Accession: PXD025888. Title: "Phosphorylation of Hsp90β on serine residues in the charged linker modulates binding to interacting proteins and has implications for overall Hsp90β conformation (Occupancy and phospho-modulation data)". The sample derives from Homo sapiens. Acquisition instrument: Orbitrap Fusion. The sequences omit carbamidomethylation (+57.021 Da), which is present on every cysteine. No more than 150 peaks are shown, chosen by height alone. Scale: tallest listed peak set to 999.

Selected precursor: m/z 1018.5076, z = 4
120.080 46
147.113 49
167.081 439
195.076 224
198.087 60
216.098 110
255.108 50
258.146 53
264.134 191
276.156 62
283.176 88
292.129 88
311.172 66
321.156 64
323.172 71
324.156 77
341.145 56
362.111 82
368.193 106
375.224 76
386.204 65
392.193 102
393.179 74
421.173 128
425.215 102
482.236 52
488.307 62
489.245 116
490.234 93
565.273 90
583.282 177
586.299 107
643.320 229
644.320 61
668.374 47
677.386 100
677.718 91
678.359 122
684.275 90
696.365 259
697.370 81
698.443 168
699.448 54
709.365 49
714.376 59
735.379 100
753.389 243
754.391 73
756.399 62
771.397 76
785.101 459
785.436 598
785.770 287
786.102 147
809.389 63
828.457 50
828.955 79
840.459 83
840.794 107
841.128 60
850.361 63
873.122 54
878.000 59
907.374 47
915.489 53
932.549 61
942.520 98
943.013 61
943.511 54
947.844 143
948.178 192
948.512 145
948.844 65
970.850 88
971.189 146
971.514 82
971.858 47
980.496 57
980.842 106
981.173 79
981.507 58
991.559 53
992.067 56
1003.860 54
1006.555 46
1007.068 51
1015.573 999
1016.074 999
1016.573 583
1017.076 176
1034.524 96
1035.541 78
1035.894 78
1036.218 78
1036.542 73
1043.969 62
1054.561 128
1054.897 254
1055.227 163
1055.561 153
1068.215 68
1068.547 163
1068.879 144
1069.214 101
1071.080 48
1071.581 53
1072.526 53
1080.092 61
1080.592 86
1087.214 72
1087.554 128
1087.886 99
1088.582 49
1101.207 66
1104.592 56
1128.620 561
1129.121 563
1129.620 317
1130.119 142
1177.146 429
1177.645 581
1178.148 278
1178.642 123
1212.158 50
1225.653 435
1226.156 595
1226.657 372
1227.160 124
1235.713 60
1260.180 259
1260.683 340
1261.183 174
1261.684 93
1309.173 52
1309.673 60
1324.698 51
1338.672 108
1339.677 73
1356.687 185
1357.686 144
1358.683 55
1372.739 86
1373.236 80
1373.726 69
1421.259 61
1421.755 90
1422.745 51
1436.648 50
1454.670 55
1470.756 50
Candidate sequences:
  GGTLGGGTLGPPS[Phospho]PPGAPS[Phospho]PPEPGGEIELVFRPHPLLVEK (0.98)
Calculated mass: 4069.9956 Da | Protein match: E3 ubiquitin-protein ligase RING1 (RING1, Q06587) | Protein positions: 236-275 | Measured neutral mass: 4070.001 Da | Order not fixed by the main ion series: G2-T3, L4-G5, G6-L9, P11-S13, P14-A17, P18-S19, P23-V30, F31-R32, P33-H34, P35-L36
Labelled peaks: 120.080: imm. F, 147.113: y1, 198.087: b3-H2O, 216.098: b3, 258.146: y2-H2O, 276.156: y2, 311.172: b4-H2O, 323.172: PPGA internal, 324.156: PPE internal, 341.145: EPGG internal, 362.111: PPS[Phospho] internal, 368.193: b5-H2O, 375.224: y3, 386.204: b5, 425.215: b6-H2O, 482.236: b7-H2O, 488.307: y4, 583.282: b8-H2O, 677.386: y18+++, 677.718: y18+++ M+1, 696.365: b9-H2O, 697.370: b9-H2O M+1, 698.443: y6, 699.448: y6 M+1, 714.376: b9, 753.389: b10-H2O, 754.391: b10-H2O M+1, 771.397: b10, 785.101: y21+++, 785.436: y21+++ M+1, 785.770: y21+++ M+2, 786.102: y21+++ M+3, 873.122: y23+++, 932.549: y8, 980.496: y27+++, 980.842: y27+++ M+1, 981.173: y27+++ M+2, 981.507: y27+++ M+3, 1015.573: y18++, 1016.074: y18++ M+1, 1016.573: y18++ M+2, 1017.076: y18++ M+3, 1034.524: b13-H3PO4, 1035.541: b13-H3PO4 M+1, 1036.542: b13-H3PO4 M+2, 1071.080: y19-H2O++, 1071.581: y19-H2O++ M+1, 1080.092: y19++, 1080.592: y19++ M+1, 1128.620: y20++, 1129.121: y20++ M+1, 1129.620: y20++ M+2, 1130.119: y20++ M+3, 1177.146: y21++, 1177.645: y21++ M+1, 1178.148: y21++ M+2, 1178.642: y21++ M+3, 1235.713: y10, 1260.180: y23-H3PO4++, 1260.683: y23-H3PO4++ M+1, 1261.183: y23-H3PO4++ M+2, 1261.684: y23-H3PO4++ M+3, 1309.173: y23++, 1309.673: y23++ M+1, 1338.672: y39+++, 1356.687: b17-H3PO4, 1357.686: precursor+++, 1372.739: y26-H3PO4++, 1373.236: y26-H3PO4++ M+1, 1373.726: y26-H3PO4++ M+2, 1421.259: y27-H3PO4++, 1421.755: y27-H3PO4++ M+1, 1436.648: b17-H2O, 1454.670: b17